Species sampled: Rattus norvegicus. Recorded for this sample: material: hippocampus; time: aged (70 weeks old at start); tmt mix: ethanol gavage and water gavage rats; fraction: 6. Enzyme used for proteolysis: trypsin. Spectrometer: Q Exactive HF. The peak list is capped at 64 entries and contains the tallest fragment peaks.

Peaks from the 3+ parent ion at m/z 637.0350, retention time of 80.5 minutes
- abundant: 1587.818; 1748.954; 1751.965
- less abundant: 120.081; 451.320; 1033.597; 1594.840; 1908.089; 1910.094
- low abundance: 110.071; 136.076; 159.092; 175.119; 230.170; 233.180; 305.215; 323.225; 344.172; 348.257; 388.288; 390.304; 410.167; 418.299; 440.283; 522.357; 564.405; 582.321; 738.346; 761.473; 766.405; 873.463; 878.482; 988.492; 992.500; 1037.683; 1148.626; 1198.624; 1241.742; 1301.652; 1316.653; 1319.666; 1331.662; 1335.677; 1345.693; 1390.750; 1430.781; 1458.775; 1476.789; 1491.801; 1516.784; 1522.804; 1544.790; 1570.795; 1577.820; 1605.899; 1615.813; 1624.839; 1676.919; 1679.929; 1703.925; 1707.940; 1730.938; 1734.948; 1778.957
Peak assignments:
- 451.320: y1
- 120.081: F immonium
- 305.215: cleaved tag
- 418.299: b1
- 1491.801: y10
- 1148.626: y7
- 1345.693: b9
- 1198.624: b8
- 761.473: b4
- 1458.775: b10
- 1430.781: a10
- 390.304: a1
- 1390.750: y9
- 564.405: y2
Best match: (+304.21)-LTLEDQATFIK(+304.21), carrying a sodium ion in place of a proton (+21.982 Da) at an undetermined site
Assignment confidence: possible
Other candidates: none found